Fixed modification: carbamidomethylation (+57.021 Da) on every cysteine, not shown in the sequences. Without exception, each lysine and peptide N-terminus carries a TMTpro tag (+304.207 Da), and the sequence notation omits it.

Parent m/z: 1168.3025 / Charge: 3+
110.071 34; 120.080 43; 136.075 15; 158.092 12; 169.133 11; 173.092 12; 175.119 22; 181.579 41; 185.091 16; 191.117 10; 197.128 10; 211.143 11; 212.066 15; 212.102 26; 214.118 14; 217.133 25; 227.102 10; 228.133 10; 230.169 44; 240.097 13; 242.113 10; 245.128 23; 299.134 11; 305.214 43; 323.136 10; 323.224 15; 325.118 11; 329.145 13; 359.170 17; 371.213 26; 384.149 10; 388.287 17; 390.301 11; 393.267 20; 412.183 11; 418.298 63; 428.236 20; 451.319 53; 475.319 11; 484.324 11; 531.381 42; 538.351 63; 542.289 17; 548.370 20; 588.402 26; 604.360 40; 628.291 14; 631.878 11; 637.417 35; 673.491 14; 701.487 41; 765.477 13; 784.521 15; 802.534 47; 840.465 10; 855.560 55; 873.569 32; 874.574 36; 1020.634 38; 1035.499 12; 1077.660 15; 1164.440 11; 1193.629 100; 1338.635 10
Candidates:
#1 LLGLTAFGTTSSATVNNPFLPSEDQVSK	90%
Modified residues: only the fixed ones; Chemical formula: C144[13C]14H254N34[15N]4O50; Theoretical neutral mass: 3501.8852 Da; Error: +0.1 ppm; Matched intensity: 60%; Source protein: Dual E2 ubiquitin-conjugating enzyme/E3 ubiquitin-protein ligase BIRC6 (Birc6, O88738); Species: Mus musculus; Measured neutral mass: 3501.886 Da
Matched peaks:
110.071 34 (unassigned); 120.080 43 (imm F); 136.075 15 (unassigned); 158.092 12 (unassigned); 169.133 11 (unassigned); 173.092 12 (int(TA)); 175.119 22 (unassigned); 181.579 41 (unassigned); 185.091 16 (int(PS)); 191.117 10 (unassigned); 197.128 10 (unassigned); 211.143 11 (int(LP)); 212.066 15 (unassigned); 212.102 26 (int(NP)); 214.118 14 (int(VN)); 217.133 25 (int(PF-CO)); 227.102 10 (unassigned); 228.133 10 (int(QV)); 230.169 44 (unassigned); 240.097 13 (unassigned); 242.113 10 (unassigned); 245.128 23 (int(PF)); 299.134 11 (unassigned); 305.214 43 (whole tag); 323.136 10 (unassigned); 323.224 15 (unassigned); 325.118 11 (unassigned); 329.145 13 (unassigned); 359.170 17 (int(NPF)); 371.213 26 (unassigned); 384.149 10 (unassigned); 388.287 17 (unassigned); 390.301 11 (a1); 393.267 20 (unassigned); 412.183 11 (unassigned); 418.298 63 (b1); 428.236 20 (unassigned); 451.319 53 (y1); 475.319 11 (unassigned); 484.324 11 (unassigned); 531.381 42 (b2); 538.351 63 (y2); 542.289 17 (unassigned); 548.370 20 (unassigned); 588.402 26 (b3); 604.360 40 (unassigned); 628.291 14 (unassigned); 631.878 11 (unassigned); 637.417 35 (y3); 673.491 14 (a4); 701.487 41 (b4); 765.477 13 (y4); 784.521 15 (b5-H2O); 802.534 47 (b5); 840.465 10 (unassigned); 855.560 55 (b6-H2O); 873.569 32 (b6); 874.574 36 (unassigned); 1020.634 38 (b7); 1035.499 12 (unassigned); 1077.660 15 (b8); 1164.440 11 (unassigned); 1193.629 100 (y8); 1338.635 10 (unassigned)

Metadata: The biological source of the sample is Mus musculus. Protein cleavage by trypsin. MS instrument: Orbitrap Fusion Lumos.